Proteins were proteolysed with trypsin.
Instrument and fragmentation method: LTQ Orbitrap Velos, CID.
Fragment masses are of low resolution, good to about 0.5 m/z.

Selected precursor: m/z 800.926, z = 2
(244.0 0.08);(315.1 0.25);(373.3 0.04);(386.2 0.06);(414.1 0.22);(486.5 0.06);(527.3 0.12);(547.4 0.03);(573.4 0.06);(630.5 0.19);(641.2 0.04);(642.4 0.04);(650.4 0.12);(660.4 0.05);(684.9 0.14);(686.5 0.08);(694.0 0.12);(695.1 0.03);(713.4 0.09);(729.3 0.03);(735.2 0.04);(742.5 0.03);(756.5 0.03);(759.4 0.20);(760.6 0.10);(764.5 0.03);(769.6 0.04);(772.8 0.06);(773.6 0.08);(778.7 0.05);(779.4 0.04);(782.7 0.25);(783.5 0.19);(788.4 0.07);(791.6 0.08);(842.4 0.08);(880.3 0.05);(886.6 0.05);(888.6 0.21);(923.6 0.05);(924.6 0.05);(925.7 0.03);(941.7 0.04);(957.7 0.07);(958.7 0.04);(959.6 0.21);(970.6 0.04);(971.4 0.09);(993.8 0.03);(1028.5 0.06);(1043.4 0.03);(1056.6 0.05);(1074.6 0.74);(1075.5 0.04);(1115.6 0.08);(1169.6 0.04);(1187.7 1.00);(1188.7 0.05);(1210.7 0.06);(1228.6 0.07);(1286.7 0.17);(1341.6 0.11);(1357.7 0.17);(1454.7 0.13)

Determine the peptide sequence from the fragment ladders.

Neutral precursor mass: 1599.837 Da, from m/z 800.926 at charge 2+.

y-ion ladder, read starting at the C-terminus, from H2O plus a proton (19.018):
y 373.3: +354.3 = a gap, not read here
y 486.5: +113.2 = L/I
y 573.4: +86.9 = S
y 630.5: +57.1 = G
y 759.4: +128.9 = E
y 888.6: +129.2 = E
y 959.6: +71.0 = A
y 1074.6: +115.0 = D
y 1187.7: +113.1 = L/I
y 1286.7: +99.0 = V
y 1357.7: +71.0 = A
MH+ exceeds the last y ion by 243.1, corresponding to a gap that fits D + K/Q, or E + N, or G + W, or R + S (order open)

b series, N-terminal end first, starting from the mass of a proton (1.007):
b2 244.0: +243.0 = a gap that fits D + K/Q, or E + N, or G + W, or R + S (order open)
b3 315.1: +71.1 = A
b4 414.1: +99.0 = V
b5 527.3: +113.2 = L/I
b 713.4: +186.1 = a gap that fits W, or A + D, or E + G, or S + V (order open)
b 842.4: +129.0 = E
b 971.4: +129.0 = E
b 1028.5: +57.1 = G
b 1115.6: +87.1 = S
b 1228.6: +113.0 = L/I
b 1341.6: +113.0 = L/I
b 1454.7: +113.1 = L/I
Last b ion to MH+ minus water: 128.1 = K/Q

Result: <gap 243.0>AVLDAEEGSLLL(K/Q), incomplete where a mass is shown. L is written for L/I.

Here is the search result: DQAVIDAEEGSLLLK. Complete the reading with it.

Gap 243.0 -> DQ (243.086)
Calculated mass 1599.836 Da; observed 1599.837 Da.

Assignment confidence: 99%
Ions assigned: 244.0: b2+, 315.1: b3+, 373.3: y3+, 386.2: a4+, 414.1: b4+, 486.5: y4+, 527.3: b5+, 573.4: y5+, 630.5: y6+, 713.4: b7+, 742.5: y7-NH3+, 759.4: y7+, 760.6: y7+ isotope, 842.4: b8+, 888.6: y8+, 959.6: y9+, 971.4: b9+, 1028.5: b10+, 1056.6: y10-H2O+, 1074.6: y10+, 1075.5: y10+ isotope, 1115.6: b11+, 1169.6: y11-H2O+, 1187.7: y11+, 1188.7: y11+ isotope, 1210.7: b12-H2O+, 1228.6: b12+, 1286.7: y12+, 1341.6: b13+, 1357.7: y13+, 1454.7: b14+